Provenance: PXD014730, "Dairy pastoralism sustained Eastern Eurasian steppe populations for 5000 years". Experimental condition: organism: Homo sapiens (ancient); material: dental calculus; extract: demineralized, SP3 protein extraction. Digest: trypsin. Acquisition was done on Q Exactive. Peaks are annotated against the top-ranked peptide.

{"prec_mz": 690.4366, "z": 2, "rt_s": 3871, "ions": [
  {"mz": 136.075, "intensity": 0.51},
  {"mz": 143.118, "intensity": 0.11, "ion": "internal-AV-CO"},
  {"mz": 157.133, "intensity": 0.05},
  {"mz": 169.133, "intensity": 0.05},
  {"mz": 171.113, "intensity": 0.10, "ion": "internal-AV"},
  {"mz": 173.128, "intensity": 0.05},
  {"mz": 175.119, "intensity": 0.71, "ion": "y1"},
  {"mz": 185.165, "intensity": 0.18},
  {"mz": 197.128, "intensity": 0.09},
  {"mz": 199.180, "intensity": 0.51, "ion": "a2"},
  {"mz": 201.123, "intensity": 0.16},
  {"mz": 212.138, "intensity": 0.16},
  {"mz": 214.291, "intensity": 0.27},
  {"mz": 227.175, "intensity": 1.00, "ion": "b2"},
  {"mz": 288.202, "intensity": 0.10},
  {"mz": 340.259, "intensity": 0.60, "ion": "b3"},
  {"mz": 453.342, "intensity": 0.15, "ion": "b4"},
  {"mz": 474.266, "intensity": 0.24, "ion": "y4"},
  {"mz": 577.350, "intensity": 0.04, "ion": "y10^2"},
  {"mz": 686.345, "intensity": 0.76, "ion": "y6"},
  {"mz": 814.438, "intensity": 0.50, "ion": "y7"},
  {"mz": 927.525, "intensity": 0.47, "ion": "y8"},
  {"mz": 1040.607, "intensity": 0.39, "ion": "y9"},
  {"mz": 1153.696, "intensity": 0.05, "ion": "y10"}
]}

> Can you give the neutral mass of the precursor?
It comes to 1378.859 Da, via (m/z − 1.00728) × 2.

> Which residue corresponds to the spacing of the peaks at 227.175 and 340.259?
Gap of 113.084 observed, consistent with residue mass 113.084 for leucine or isoleucine (L/I).

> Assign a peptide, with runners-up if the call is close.
ILILIKPDAVER (prob. 0.99)